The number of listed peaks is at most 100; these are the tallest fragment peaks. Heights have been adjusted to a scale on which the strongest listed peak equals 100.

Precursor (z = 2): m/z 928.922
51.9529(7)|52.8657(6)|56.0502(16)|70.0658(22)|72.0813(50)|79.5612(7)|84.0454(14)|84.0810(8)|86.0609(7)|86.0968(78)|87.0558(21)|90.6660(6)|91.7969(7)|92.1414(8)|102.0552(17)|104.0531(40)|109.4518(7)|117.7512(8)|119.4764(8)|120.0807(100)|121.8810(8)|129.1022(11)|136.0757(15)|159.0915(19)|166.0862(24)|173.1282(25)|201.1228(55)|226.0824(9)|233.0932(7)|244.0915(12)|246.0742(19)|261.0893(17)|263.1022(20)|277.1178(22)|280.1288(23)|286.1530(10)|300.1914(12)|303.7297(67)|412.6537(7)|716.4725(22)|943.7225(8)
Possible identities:
  TVVWNGPMGVFEMENF (prob. 65%)
  none of these (prob. 35%)
Labelled peaks: y1 166.0862 | y2 280.1288 | b2 201.1228 | b3 300.1914 | y2-17 263.1022 | a2 173.1282 | int EN-18 226.0824 | int EM-28 233.0932 | int EN 244.0915 | int EM 261.0893 | int FE 277.1178 | int VW 286.1530 | immonium P 70.0658 | immonium V 72.0813 | immonium E-18 84.0454 | immonium N 87.0558 | immonium E 102.0552 | immonium M 104.0531 | immonium F 120.0807 | immonium W 159.0915

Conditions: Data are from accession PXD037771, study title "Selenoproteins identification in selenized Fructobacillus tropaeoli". The sample comes from Fructobacillus tropaeoli. The sample: strain: CRL 2034; material: cell-free extract; medium: MRSf; time: 24 h growth; extract: size-exclusion chromatography selenium peak fraction, trypsin digest. The protease here was trypsin. Instrument and fragmentation method: Q Exactive HF, HCD.